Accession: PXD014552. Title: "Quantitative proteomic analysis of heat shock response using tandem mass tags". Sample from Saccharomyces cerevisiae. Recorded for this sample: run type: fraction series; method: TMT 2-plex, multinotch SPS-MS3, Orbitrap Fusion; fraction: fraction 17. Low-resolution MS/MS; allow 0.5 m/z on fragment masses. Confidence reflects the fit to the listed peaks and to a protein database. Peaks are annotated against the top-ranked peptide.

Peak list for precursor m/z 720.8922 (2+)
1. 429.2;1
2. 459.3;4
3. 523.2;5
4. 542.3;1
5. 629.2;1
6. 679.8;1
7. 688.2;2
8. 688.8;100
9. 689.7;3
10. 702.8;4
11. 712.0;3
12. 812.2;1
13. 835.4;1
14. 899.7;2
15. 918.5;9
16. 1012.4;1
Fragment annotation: nothing assigned
Ranked matches: unidentified
Precursor neutral mass: 1439.770 Da